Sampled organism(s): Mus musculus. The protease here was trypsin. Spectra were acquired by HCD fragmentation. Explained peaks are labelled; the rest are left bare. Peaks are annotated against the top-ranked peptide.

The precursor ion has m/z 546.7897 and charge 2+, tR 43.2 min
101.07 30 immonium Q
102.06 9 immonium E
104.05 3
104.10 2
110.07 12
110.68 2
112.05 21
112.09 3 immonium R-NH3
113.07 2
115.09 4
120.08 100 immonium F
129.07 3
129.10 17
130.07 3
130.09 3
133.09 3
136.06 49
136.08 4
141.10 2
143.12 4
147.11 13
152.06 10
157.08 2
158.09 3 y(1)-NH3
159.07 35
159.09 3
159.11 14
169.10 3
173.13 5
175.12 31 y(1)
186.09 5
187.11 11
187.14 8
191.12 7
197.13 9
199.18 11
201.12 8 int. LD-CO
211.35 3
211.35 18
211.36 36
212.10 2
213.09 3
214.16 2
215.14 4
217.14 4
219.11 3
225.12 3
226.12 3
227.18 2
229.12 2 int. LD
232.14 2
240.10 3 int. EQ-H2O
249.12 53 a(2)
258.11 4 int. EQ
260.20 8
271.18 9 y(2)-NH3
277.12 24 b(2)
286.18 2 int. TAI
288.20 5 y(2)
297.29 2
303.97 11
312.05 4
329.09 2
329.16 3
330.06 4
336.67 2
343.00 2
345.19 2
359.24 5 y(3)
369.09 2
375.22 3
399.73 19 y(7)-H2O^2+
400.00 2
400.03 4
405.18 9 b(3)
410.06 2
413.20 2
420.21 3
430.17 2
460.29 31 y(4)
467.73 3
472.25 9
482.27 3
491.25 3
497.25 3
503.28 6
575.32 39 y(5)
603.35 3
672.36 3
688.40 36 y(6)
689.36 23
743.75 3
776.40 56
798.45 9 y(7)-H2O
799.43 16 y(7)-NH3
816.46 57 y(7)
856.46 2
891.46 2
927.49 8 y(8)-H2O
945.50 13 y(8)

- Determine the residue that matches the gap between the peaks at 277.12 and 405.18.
  Observed 128.06, residue mass 128.06, matched to glutamine (Q).

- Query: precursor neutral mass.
  The m/z less the proton mass (1.00728), all multiplied by 2, is 1091.565 Da.

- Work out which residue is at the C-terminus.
  R = arginine.

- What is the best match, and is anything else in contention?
  FEQLDTAIR
How sure: high, 99%

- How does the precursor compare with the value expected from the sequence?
  Against the calculated m/z of 546.7878, the error is +3.4 ppm.

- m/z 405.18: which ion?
  For m/z 405.18, the assignment is b(3): the first 3 residues (FEQ), charge 1+.

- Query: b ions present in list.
  b2 and b3.

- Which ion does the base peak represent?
  mz=120.08; ion=immonium F; description=the immonium ion of phenylalanine